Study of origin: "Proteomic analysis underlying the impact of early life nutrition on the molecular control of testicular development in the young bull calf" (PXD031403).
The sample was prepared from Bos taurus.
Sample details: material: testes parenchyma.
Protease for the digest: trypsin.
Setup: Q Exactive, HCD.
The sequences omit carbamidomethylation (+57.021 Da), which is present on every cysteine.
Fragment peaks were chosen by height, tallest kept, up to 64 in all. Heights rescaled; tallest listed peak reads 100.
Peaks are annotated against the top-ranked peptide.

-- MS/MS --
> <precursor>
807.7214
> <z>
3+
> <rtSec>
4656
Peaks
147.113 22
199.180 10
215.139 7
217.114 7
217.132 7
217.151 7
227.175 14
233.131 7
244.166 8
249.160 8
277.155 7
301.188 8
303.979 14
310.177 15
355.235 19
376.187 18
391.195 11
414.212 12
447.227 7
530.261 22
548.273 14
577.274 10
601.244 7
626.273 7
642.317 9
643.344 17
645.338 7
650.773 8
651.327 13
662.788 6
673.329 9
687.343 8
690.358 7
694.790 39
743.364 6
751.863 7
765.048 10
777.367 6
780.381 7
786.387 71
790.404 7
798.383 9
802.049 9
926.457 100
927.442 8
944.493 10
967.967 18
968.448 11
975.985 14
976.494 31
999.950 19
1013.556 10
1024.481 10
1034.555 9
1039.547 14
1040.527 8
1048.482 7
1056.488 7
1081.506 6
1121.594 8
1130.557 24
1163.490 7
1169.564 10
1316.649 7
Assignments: y1+ +K (147.113) | y2+ +Y (310.177) | y8+ (1048.482) | y9+ +D (1163.490) | y10++ +H (650.773) | y16++ (1024.481) | b8+ (1034.555) | b9+ +S (1121.594) | b11++ +HD (687.343) | b12++ +E (751.863) | b16++ (999.950) | b17++ +I (1056.488) | y13-H2O++ (798.383) | b6-H2O+ (790.404) | b12-NH3++ (743.364) | a2+ (233.131) | precursor-CH4SO+++ (786.387) | precursor-NH3+++ (802.049)
Ranking:
1) M[+15.9949]IIYRDLISHDEM[+15.9949]FSDIYK (prob. 99%)
Formula: C108H165N25O34S2 | Monoisotopic mass: 2420.1392 Da | Share of listed intensity explained: 28% | Bond coverage: 9 of 18 | Order taken from the database: M1-I3, Y4-I8, M13-D16